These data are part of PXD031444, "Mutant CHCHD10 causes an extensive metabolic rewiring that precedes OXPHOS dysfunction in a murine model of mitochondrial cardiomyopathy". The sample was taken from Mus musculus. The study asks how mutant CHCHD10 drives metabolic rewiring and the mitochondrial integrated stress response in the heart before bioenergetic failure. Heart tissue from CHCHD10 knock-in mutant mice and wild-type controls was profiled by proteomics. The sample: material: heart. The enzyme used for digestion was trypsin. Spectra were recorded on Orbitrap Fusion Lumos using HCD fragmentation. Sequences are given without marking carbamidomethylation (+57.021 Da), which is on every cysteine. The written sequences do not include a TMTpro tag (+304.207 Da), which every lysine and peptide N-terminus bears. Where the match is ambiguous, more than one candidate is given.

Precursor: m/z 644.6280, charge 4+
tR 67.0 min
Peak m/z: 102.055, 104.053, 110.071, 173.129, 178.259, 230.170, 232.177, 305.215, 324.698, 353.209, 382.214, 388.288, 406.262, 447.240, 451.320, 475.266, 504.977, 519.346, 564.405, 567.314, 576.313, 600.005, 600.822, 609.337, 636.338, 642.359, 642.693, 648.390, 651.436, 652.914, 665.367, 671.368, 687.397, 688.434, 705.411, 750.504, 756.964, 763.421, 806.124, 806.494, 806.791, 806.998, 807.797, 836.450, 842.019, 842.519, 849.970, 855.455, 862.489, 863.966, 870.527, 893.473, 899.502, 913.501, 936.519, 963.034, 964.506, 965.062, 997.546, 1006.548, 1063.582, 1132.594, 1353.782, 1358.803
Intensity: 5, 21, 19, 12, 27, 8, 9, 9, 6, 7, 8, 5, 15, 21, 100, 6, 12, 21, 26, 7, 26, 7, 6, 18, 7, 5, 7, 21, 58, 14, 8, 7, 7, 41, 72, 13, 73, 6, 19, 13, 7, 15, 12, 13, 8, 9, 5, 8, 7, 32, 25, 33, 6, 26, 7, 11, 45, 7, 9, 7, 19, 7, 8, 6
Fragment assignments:
451.32  y1
564.41  y2
651.44  y3
750.50  y4
652.91  y9^2+
688.43  y10^2+
756.96  y11^2+
504.98  y11^3+
806.49  y12^2+
842.02  y13^2+
870.53  y14^2+
406.26  b1
519.35  b2
648.39  b3
705.41  b4
836.45  b5
893.47  b6
964.51  b7
1063.58  b8
600.82  b9^2+
636.34  b10^2+
863.97  b14^2+
576.31  b14^3+
913.50  b15^2+
609.34  b15^3+
963.03  b16^2+
642.36  b16^3+
1006.55  b17^2+
671.37  b17^3+
687.40  b4-H2O
855.46  b14-NH3^2+
997.55  b17-H2O^2+
936.52  a7
102.06  Imm-E
104.05  Imm-M
110.07  Imm-H
305.22  intact tag
642.69  b16^3+ iso1
807.00  y12^2+ iso1
842.52  y13^2+ iso1
Matches:
#1 TLEGMGAVHALRGEVVSIK | 99%
Chemical formula: C101[13C]14H197N27[15N]4O32S | Precursor error: +0.6 ppm | Cleavages seen: 15 of 18 | Protein: Titin (Ttn, A2ASS6) | Position in protein: 32819-32837 | Organism: Mus musculus | Residues the ladder does not order: L11-E14